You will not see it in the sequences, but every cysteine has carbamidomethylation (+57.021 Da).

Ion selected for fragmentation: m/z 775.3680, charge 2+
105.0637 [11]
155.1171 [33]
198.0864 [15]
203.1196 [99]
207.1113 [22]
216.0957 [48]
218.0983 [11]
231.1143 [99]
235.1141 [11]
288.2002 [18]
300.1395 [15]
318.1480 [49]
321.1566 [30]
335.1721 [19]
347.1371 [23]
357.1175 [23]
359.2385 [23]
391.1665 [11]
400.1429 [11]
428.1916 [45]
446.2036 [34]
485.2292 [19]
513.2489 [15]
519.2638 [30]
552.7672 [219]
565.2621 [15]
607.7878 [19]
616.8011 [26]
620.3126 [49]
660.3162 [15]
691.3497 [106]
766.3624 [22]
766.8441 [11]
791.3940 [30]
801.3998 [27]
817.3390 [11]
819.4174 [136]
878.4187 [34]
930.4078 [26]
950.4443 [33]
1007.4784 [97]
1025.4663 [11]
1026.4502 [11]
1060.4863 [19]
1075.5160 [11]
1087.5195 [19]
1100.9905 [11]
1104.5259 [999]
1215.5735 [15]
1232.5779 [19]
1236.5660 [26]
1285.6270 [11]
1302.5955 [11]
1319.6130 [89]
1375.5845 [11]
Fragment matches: int SQ-H2O (198.0864); a2 (203.1196); int SQ (216.0957); b2 (231.1143); y2 (288.2002); b3-H2O (300.1395); b3 (318.1480); int MSQ (347.1371); y3 (359.2385); b4-H2O (428.1916); b4 (446.2036); y4 (519.2638); y10 2+ (552.7672); y11-H2O 2+ (607.7878); y11 2+ (616.8011); y5 (620.3126); y12 2+ (660.3162); y6 (691.3497); precursor-H2O 2+ (766.3624); precursor-NH3 2+ (766.8441); y7-H2O (801.3998); y7 (819.4174); b9 (930.4078); y8 (950.4443); y9 (1007.4784); y10-NH3 (1087.5195); y10 (1104.5259); y11-NH3 (1215.5735); y11 (1232.5779); y12-NH3 (1302.5955); y12 (1319.6130); b13 (1375.5845)
Sequences that fit:
1) VMSQPGMQATCAIR (99%)
Elemental formula: C62H108N20O20S3; Calculated mass: 1548.7211 Da; Mass error: +0.2 ppm; Matched intensity: 86%; Backbone bonds with an ion: 12 of 13; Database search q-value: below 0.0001; Precursor neutral mass: 1548.721 Da

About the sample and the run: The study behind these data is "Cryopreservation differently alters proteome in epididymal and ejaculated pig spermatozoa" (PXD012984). In terms of species, the sample is from Sus scrofa domesticus. Conditions of this sample: material: spermatozoa. Proteolysis was carried out with trypsin. The mass spectrometer used for acquisition was TripleTOF 5600.